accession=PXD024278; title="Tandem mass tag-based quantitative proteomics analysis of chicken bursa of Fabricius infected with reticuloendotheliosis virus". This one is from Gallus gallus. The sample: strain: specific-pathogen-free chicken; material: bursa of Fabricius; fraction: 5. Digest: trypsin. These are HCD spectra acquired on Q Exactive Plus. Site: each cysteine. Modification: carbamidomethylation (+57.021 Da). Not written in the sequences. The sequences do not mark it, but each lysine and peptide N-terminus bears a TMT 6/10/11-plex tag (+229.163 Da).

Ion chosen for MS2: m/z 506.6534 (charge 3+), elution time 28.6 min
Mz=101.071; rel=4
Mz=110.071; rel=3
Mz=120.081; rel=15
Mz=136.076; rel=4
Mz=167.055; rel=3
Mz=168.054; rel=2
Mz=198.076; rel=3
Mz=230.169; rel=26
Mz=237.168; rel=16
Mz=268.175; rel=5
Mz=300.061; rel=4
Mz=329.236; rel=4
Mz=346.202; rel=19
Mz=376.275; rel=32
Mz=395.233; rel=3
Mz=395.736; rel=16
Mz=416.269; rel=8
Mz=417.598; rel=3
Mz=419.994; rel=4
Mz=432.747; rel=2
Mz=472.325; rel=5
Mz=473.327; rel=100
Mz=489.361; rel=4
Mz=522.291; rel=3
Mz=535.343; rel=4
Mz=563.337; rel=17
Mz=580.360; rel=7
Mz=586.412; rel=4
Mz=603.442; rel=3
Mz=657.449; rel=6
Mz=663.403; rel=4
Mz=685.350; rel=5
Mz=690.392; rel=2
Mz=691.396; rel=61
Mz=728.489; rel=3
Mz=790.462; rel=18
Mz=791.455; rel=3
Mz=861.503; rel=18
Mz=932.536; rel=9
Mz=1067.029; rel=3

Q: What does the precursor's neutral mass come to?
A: First m/z − 1.00728, then × 3: 1516.938 Da.

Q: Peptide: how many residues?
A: Residue count: 10.

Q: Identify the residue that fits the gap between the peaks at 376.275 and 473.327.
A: The spacing comes out at 97.052. That corresponds to proline (P), residue mass 97.053.

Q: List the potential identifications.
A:
1) VSFQVAALPK | 0.99

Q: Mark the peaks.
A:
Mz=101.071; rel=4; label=imm. Q
Mz=110.071; rel=3; label=?
Mz=120.081; rel=15; label=imm. F
Mz=136.076; rel=4; label=?
Mz=167.055; rel=3; label=?
Mz=168.054; rel=2; label=?
Mz=198.076; rel=3; label=?
Mz=230.169; rel=26; label=cleaved tag
Mz=237.168; rel=16; label=y(2)^2+
Mz=268.175; rel=5; label=?
Mz=300.061; rel=4; label=?
Mz=329.236; rel=4; label=b(1)
Mz=346.202; rel=19; label=?
Mz=376.275; rel=32; label=y(1)
Mz=395.233; rel=3; label=?
Mz=395.736; rel=16; label=?
Mz=416.269; rel=8; label=b(2)
Mz=417.598; rel=3; label=?
Mz=419.994; rel=4; label=?
Mz=432.747; rel=2; label=?
Mz=472.325; rel=5; label=?
Mz=473.327; rel=100; label=y(2)
Mz=489.361; rel=4; label=?
Mz=522.291; rel=3; label=?
Mz=535.343; rel=4; label=a(3)
Mz=563.337; rel=17; label=b(3)
Mz=580.360; rel=7; label=?
Mz=586.412; rel=4; label=y(3)
Mz=603.442; rel=3; label=?
Mz=657.449; rel=6; label=y(4)
Mz=663.403; rel=4; label=a(4)
Mz=685.350; rel=5; label=?
Mz=690.392; rel=2; label=?
Mz=691.396; rel=61; label=b(4)
Mz=728.489; rel=3; label=y(5)
Mz=790.462; rel=18; label=b(5)
Mz=791.455; rel=3; label=?
Mz=861.503; rel=18; label=b(6)
Mz=932.536; rel=9; label=b(7)
Mz=1067.029; rel=3; label=?

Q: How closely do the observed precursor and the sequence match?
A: From the calculated m/z, 506.6534, an error of 0.0 ppm follows.